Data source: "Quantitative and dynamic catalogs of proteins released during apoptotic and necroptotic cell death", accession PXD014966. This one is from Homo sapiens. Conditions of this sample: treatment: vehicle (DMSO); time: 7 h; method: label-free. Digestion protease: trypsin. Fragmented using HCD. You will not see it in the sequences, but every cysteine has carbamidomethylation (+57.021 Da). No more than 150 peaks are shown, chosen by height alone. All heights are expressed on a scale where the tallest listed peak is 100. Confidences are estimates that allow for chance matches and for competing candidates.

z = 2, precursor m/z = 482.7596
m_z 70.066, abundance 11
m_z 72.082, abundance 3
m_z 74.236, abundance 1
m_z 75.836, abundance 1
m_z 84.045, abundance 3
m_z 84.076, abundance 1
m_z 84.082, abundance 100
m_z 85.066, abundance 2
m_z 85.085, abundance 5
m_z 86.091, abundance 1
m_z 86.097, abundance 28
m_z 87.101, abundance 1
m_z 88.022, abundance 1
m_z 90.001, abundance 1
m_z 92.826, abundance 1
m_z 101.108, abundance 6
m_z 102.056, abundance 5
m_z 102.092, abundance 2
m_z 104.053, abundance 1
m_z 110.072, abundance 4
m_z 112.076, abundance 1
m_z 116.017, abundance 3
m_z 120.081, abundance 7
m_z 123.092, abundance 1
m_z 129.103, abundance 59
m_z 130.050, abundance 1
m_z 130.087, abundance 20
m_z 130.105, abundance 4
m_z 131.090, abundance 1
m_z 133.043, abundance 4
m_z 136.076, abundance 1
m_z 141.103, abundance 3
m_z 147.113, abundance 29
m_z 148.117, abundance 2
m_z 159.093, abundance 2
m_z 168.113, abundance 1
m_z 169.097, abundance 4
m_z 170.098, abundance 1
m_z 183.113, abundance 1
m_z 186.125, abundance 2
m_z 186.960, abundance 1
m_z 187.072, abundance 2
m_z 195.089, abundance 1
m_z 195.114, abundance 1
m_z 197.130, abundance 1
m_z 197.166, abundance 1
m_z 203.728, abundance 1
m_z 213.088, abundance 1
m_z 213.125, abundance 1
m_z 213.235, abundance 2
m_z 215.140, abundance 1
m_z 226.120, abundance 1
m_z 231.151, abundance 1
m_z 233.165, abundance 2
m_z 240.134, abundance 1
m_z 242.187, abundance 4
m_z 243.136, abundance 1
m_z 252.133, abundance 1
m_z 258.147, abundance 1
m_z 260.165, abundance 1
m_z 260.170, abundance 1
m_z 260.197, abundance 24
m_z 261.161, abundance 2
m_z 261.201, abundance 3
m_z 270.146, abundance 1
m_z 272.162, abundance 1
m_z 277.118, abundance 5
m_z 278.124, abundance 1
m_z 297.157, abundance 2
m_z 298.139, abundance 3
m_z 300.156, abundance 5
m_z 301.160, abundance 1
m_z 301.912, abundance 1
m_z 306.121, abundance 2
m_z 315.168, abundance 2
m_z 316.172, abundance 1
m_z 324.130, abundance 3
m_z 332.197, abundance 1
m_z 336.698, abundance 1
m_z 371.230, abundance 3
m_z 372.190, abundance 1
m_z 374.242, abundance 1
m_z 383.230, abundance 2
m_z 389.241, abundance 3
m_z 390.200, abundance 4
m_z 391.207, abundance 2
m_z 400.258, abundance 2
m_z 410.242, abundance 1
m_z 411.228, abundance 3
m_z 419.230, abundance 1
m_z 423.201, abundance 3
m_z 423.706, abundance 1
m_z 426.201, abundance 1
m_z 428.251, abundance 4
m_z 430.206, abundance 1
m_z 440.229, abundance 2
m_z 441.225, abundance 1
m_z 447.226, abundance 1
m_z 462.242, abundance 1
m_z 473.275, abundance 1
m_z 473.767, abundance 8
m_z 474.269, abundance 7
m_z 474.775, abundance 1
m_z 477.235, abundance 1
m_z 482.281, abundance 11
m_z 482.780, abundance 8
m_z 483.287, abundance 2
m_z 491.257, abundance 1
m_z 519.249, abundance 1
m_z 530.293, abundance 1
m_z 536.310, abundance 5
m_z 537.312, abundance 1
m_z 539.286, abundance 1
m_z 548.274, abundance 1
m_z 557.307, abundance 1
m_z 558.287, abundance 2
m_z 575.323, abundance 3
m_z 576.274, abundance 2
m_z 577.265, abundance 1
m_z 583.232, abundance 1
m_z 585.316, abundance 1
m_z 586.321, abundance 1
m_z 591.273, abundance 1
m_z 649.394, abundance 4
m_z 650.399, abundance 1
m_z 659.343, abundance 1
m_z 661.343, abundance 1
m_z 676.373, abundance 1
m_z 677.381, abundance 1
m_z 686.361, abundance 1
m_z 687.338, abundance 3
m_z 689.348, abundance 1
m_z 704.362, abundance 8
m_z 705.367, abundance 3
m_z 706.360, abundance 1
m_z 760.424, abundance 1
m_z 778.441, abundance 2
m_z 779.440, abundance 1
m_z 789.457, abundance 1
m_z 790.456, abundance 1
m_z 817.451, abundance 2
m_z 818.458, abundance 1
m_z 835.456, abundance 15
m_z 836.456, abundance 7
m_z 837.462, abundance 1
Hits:
#1 ELFDKANK (60%)
Fragment annotation: Imm-E-H2O at 84.045, Imm-K-NH3 at 84.082, Imm-K-NH3 iso1 at 85.085, Imm-L/I at 86.097, Imm-L/I iso1 at 87.101, Imm-K at 101.108, a1 at 102.056, Imm-F at 120.081, y1-H2O at 129.103, y1-NH3 at 130.087, y1-H2O iso1 at 130.105, y1-NH3 iso1 at 131.090, y1 at 147.113, y1 iso1 at 148.117, a2 at 215.140, b2 at 243.136, y2 at 261.161, y3-NH3 at 315.168, y3-NH3 iso1 at 316.172, y3 at 332.197, b3-H2O at 372.190, b3 at 390.200, b3 iso1 at 391.207, y5-H2O at 557.307, y5-NH3 at 558.287, y5 at 575.323, a6 at 676.373, b6-H2O at 686.361, b6-NH3 at 687.338, b6 at 704.362, b6 iso1 at 705.367, y7-H2O at 817.451, y7-H2O iso1 at 818.458, y7 at 835.456, y7 iso1 at 836.456, y7 iso2 at 837.462
Likely also present: KGEIFELK (2+, m/z 482.28): b2 at 186.125, y2 at 260.197, y3 at 389.241, b4 at 428.251, y4 at 536.310, y5 at 649.394, y6 at 778.441